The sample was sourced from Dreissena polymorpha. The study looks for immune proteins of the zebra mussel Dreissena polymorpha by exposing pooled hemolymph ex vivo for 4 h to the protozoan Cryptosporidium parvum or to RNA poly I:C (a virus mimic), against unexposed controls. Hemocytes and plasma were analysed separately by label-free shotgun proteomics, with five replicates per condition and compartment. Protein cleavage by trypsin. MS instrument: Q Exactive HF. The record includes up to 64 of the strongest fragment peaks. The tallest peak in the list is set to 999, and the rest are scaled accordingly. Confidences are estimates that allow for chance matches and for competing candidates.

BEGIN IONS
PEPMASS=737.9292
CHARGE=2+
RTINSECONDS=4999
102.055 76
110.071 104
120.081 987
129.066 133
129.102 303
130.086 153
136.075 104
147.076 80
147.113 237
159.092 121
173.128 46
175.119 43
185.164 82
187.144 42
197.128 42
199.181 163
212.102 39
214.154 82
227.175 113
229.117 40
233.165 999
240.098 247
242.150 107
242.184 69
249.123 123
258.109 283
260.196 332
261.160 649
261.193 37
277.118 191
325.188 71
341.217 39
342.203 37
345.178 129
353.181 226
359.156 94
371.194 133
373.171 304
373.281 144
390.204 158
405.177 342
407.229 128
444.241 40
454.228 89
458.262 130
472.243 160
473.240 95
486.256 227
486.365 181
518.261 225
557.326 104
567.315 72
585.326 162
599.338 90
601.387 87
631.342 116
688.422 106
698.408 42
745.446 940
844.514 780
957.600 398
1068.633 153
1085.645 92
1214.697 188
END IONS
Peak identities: 233.165 a2 | 120.081 Imm-F | 745.446 y7 | 844.514 y8 | 261.160 b2 | 957.600 y9 | 405.177 int(FEQ) | 260.196 y2 | 373.171 int(GSDL) | 129.102 y1-18 | 258.109 int(EQ) | 240.098 int(EQ-18) | 147.113 y1 | 353.181 int(EQL-18) | 518.261 b4 | 277.118 int(FE) | 1214.697 y11 | 486.365 y4 | 199.181 int(LI-28) | 390.204 b3 | 130.086 y1-17 | 1068.633 y10-17 | 373.281 y3 | 371.194 int(EQL) | 249.123 int(FE-28) | 631.342 b5 | 227.175 int(LI) | 242.150 int(QL) | 688.422 y6 | 359.156 int(VGSD) | 1085.645 y10 | 599.338 y11-17^2 | 601.387 y5 | 214.154 int(QL-28) | 102.055 Imm-E | 242.184 y2-18 | 229.117 int(DL) | 341.217 int(QLV) | 342.203 int(DLI)
Ranked matches:
#1 LFEQLVGSDLILK (0.99)
Mods: none
Precursor mass error: -0.3 ppm
Matched intensity: 81%
Bonds covered: 11 of 12
Protein match: Platelet-derived growth factor (PDGF) family profile domain-containing protein (DPMN_116218, A0A9D4QTC7)
Position in protein: 250-262
Protein's organism: Dreissena polymorpha
Measured neutral mass: 1473.844 Da
Stretches of unproven order: L1-F2